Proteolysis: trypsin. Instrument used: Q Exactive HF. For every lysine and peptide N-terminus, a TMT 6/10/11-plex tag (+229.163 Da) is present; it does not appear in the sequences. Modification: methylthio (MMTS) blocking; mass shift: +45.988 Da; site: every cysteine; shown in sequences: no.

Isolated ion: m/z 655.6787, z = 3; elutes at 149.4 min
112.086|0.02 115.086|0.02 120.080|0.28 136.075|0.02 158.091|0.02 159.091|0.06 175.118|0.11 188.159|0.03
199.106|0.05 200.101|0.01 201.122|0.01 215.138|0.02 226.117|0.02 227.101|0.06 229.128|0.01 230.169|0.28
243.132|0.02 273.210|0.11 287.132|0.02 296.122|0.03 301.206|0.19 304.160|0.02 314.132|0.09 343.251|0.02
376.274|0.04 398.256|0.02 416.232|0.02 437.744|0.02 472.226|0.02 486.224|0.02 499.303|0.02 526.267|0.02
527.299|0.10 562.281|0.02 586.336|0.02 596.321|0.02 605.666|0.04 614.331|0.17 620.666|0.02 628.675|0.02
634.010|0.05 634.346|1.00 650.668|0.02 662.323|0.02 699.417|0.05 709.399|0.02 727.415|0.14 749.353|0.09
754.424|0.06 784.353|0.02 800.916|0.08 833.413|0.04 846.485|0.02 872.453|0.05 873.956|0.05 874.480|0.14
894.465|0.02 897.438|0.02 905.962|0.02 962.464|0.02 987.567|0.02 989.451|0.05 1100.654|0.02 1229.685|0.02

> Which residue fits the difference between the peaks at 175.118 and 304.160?
A gap of 129.042 fits glutamate (E), residue mass 129.043.

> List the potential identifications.
APESLFLLEEM[+15.9949]RER
Probability: 99%

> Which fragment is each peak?
112.086 → Imm-R-NH3
120.080 → Imm-F
158.091 → y1-NH3
175.118 → y1
230.169 → whole tag
273.210 → a1
287.132 → y2-NH3
296.122 → int PES-H2O
301.206 → b1
304.160 → y2
314.132 → int PES
398.256 → b2
499.303 → a3
527.299 → b3
586.336 → a4
596.321 → b4-H2O
614.331 → b4
634.346 → prec-CH4SO^3
699.417 → a5
709.399 → b5-H2O
727.415 → b5
846.485 → a6
874.480 → b6
987.567 → b7
1100.654 → b8
1229.685 → b9